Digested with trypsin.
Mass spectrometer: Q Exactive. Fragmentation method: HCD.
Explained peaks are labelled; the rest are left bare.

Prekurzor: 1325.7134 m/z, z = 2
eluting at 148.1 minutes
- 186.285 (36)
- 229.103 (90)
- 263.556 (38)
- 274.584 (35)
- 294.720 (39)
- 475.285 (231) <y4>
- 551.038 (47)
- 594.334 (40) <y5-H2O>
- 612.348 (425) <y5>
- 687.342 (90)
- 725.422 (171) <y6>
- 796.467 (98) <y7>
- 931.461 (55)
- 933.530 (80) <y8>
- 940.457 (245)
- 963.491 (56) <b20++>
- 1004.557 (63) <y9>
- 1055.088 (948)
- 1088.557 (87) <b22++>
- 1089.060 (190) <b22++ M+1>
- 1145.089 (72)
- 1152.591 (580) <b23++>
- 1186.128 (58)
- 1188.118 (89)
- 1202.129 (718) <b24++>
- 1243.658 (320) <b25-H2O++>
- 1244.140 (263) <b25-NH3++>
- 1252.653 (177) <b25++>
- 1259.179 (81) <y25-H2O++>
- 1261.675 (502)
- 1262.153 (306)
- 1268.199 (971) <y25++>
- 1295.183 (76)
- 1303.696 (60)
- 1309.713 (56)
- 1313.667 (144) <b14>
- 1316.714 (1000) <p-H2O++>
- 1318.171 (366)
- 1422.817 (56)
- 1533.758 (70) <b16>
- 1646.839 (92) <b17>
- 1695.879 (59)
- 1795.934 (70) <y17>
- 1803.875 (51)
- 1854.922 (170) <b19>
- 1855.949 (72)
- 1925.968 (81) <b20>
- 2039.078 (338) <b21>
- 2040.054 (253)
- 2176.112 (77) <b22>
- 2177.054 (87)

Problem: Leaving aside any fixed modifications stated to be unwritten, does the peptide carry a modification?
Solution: None to report.

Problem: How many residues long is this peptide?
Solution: It contains 26 residues.

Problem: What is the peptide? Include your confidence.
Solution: DGRISVAGVTSGNVGYLAHAIHQVTK - near certain, 99%

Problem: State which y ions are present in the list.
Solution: y4, y5, y6, y7, y8, y9, y17 and y25.

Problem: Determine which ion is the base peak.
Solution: m/z 1316.714 is due to p-H2O++, that is, the whole peptide after loss of water.

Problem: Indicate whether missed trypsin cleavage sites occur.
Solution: The sequence shows 1: after R3.